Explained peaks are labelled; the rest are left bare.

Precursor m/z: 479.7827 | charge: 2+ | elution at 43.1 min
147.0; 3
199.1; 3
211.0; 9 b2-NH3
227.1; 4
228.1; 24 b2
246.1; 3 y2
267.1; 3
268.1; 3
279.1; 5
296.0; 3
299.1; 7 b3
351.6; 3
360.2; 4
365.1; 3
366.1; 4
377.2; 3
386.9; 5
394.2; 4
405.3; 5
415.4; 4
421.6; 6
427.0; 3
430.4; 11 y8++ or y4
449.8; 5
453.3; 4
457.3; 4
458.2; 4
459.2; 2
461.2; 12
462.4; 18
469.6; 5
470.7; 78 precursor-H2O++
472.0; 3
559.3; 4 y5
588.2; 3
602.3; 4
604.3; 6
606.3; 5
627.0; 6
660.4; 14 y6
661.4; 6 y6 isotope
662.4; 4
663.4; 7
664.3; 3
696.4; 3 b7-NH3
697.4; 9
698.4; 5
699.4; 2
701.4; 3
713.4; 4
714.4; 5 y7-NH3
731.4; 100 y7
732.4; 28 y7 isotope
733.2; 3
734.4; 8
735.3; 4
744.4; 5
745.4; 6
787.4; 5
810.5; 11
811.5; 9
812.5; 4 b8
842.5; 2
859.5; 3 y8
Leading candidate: VQATELAVK - very strong, 99%
Molecular formula: C42H75N11O14
Calculated mass: 957.5495 Da
Mass error: +1.4 ppm
Cleavages seen: 6 of 8
Source protein: Phosphate butyryltransferase (HNR31_000141, A0A7V9Z3J5)
Taxon: Thermaerobacillus caldiproteolyticus
Stretches of unproven order: E5-A7

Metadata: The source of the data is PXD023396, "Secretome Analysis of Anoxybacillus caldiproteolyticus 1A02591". The sample was sourced from Thermaerobacillus caldiproteolyticus. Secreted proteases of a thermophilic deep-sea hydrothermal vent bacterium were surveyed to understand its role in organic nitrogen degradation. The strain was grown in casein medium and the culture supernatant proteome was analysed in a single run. Conditions of this sample: strain: 1A02591; material: culture supernatant (secretome); medium: casein medium (0.3% casein, 0.2% yeast extract, artificial seawater, pH 7.5); time: 12 h growth at 55°C; extract: TCA/acetone precipitated proteins, trypsin digest; genome: JAEILW000000000. Protein cleavage by trypsin. Spectra were acquired by CID fragmentation; the instrument was LTQ Orbitrap Elite. MS2 resolution: low (0.5 m/z tolerance).